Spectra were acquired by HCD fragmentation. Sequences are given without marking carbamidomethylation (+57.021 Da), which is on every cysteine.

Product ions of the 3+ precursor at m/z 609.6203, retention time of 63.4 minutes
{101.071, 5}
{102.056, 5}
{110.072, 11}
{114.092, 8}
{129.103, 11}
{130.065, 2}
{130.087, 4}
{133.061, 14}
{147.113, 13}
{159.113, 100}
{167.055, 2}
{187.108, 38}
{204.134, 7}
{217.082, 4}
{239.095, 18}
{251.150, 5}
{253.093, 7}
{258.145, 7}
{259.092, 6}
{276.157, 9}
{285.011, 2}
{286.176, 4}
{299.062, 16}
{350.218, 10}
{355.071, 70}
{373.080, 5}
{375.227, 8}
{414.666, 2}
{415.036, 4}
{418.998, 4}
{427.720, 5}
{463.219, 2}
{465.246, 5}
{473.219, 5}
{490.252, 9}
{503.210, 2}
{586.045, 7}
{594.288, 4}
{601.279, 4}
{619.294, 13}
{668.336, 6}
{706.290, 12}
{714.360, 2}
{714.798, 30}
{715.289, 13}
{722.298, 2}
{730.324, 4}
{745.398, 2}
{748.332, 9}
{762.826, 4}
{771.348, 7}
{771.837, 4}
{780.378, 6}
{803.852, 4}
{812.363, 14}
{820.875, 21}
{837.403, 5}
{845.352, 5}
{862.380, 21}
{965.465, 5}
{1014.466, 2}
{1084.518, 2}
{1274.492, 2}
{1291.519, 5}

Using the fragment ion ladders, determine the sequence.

The precursor ion at m/z 609.6203 carries charge 3+, so its neutral mass is 1825.839 Da.

y ions read from the C-terminal end; the starting point is water plus a proton (19.018):
y1 147.113: +128.095 = K
y2 276.157: +129.044 = E
y3 375.227: +99.070 = V
y4 490.252: +115.025 = D
y5 619.294: +129.042 = E
y6 748.332: +129.038 = E
y7 862.380: +114.048 = N
y ion 1291.519: +429.139 = a gap that this step does not resolve
Step from the last y ion to MH+: 535.33 = a gap that this step does not resolve

b series, N-terminal end first, starting from the mass of a proton (1.007):
b2 187.108: +186.101 = a gap that fits S + V (order open)
b3 286.176: +99.068 = V
b ion 780.378: +494.202 = a gap that this step does not resolve
b ion 837.403: +57.025 = G
b ion 965.465: +128.062 = Q

Joining the ladders at b 286.176 and y 1291.519: 250.16 = a gap that fits H + L/I (order open)
Joining the ladders at b 780.378 and y 1291.519: 244.04 = a gap that this step does not resolve

So far the sequence reads <186.101>V<250.16><244.04>GQNEEDVEK, with masses in place of the unread parts.

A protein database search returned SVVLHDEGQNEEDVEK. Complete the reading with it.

Gap 186.101 -> SV (186.100)
Gap 250.16 -> LH (250.143)
Gap 244.04 -> DE (244.070)
The peptide's calculated mass is 1825.833 Da.

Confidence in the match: 99%
Fragment ions: immonium Q = 101.071 | immonium E = 102.056 | immonium H = 110.072 | y1-H2O = 129.103 | y2-NH3++ = 130.065 | y1-NH3 = 130.087 | y1 = 147.113 | a2 = 159.113 | b2 = 187.108 | internal LH = 251.150 | internal HD = 253.093 | y2-H2O = 258.145 | internal EE = 259.092 | y2 = 276.157 | b3 = 286.176 | internal VLH = 350.218 | y3 = 375.227 | internal VLHD = 465.246 | y4-NH3 = 473.219 | y4 = 490.252 | y5-H2O = 601.279 | y5 = 619.294 | y12-NH3++ = 706.290 | y12++ = 714.798 | y6-H2O = 730.324 | y6 = 748.332 | y13-NH3++ = 762.826 | y13++ = 771.348 | b7 = 780.378 | y14-NH3++ = 812.363 | y14++ = 820.875 | b8 = 837.403 | y7-NH3 = 845.352 | y7 = 862.380 | b9 = 965.465 | y11-NH3 = 1274.492 | y11 = 1291.519